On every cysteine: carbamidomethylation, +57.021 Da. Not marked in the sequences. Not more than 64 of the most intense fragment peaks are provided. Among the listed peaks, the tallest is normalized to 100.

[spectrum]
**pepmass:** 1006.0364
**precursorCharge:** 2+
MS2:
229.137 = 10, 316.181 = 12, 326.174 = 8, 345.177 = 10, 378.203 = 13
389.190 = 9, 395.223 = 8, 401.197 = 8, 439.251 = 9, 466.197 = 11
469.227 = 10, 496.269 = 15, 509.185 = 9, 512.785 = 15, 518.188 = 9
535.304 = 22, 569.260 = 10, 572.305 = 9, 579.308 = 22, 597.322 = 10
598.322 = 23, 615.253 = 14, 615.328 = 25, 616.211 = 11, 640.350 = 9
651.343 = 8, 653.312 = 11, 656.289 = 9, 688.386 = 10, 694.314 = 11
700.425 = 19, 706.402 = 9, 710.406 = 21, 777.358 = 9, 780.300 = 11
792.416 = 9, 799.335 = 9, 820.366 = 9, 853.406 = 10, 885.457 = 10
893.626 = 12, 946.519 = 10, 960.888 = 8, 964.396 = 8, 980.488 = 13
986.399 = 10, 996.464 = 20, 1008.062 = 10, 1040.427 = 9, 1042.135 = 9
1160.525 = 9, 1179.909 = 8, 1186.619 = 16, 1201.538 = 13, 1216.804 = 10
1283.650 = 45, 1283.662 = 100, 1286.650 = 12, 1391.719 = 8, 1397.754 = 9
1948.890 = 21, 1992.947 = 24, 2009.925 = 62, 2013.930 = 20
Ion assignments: 316.181 a3, 326.174 b3-H2O, 439.251 b4-H2O, 597.322 b6-H2O, 615.328 b6, 710.406 b7-H2O, 1186.619 y12, 1283.662 y13
Assignment: ELTITGLPPAVTVAEGDTAR
Posterior probability: 0.60

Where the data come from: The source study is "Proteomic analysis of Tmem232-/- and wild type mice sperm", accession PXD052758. Sample source (organism): Mus musculus. Conditions of this sample: material: sperm from caudal epididymis; time: 8 weeks old; multiplexed genotypes: Tmem232 knockout and wild type. The protease here was trypsin. For these measurements the instrument was timsTOF Pro. Note that fragments of known charge are reported as if singly charged.